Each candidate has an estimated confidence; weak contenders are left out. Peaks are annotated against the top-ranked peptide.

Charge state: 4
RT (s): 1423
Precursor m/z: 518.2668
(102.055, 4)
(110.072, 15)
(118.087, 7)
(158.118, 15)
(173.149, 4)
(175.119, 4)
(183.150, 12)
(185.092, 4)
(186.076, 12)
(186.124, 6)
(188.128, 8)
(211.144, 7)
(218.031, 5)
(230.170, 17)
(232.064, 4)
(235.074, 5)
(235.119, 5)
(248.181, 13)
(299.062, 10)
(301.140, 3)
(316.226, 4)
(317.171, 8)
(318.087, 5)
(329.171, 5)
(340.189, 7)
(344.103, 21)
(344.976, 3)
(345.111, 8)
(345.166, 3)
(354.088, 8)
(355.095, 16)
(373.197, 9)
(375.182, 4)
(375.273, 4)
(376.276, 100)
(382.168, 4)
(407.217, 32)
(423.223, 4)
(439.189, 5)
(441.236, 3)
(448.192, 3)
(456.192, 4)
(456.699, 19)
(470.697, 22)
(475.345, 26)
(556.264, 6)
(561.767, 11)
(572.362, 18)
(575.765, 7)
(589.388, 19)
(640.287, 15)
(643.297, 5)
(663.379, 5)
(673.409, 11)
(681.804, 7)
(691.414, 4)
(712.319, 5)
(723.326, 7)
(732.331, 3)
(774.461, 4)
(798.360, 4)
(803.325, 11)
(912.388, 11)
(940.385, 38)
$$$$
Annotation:
y1: 376.28
y2: 475.35
y3: 589.39
b4: 556.26
b5: 643.30
b6: 803.33
b7: 940.39
b7++: 470.70
b9++: 575.77
b10++: 640.29
b13++: 798.36
y3-NH3: 572.36
y4-NH3: 673.41
y5-NH3: 774.46
b11-H2O++: 681.80
b12-H2O++: 732.33
a7: 912.39
int. PL-CO: 183.15
int. PL: 211.14
int. HP: 235.12
int. PLE: 340.19
int. RFH: 441.24
immonium E: 102.06
immonium H: 110.07
whole tag: 230.17
Best match: DRFHSC(+57.02)HPLETTNVK(+229.16) 99%
Mods: carbamidomethylation on C6 and a TMT 6/10/11-plex tag on K15 | Formula: C86[13C]4H141N26[15N]O27S | Explained intensity: 56% | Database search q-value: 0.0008 | From protein: Leukemia inhibitory factor receptor (Lifr, P42703) | Location: 83-97 | Taxon: Mus musculus | Precursor neutral mass: 2069.038 Da | Order not fixed by the main ion series: D1-H4, P8-L9

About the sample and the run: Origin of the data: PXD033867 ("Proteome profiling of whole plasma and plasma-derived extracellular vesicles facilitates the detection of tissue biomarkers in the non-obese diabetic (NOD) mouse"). Taxonomy: Mus musculus. The sample: strain: NOD; fraction: HiRIEF fraction 02. The peptides come from proteins digested with trypsin. Instrument used: Q Exactive HF. Fragmentation used: HCD.